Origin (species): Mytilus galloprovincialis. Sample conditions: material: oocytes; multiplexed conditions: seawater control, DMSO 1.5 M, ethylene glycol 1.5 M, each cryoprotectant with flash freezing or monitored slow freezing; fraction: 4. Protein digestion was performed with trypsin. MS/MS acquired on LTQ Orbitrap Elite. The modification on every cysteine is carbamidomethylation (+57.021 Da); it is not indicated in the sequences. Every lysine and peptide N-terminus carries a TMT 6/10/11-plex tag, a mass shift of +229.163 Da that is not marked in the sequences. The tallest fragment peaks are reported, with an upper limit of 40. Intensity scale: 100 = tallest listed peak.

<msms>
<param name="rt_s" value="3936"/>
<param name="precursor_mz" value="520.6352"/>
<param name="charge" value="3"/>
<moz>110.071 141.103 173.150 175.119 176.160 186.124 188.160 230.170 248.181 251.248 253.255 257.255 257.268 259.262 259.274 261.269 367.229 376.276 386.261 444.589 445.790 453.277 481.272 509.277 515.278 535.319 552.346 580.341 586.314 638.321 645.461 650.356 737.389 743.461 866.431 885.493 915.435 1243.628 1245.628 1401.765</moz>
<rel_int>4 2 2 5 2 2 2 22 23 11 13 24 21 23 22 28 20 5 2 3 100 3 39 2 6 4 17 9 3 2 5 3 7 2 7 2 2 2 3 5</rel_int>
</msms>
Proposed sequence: GNNAVDDIKR
Confidence: fairly confident, 90%
Mods: only the fixed ones | Elemental formula: C60[13C]8H116N18[15N]2O21 | Monoisotopic mass: 1558.8833 Da | Precursor mass error: +0.3 ppm | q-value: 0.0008 | Neutral mass: 1558.884 Da | Stretches of unproven order: G1-N2, V5-D7, I8-K9
Assigned peaks: y1 at 175.119, intact tag at 230.170, b3 at 515.278, y8(2+) at 580.341, b4 at 586.314, y3 at 645.461, y4-17 at 743.461, b7 at 915.435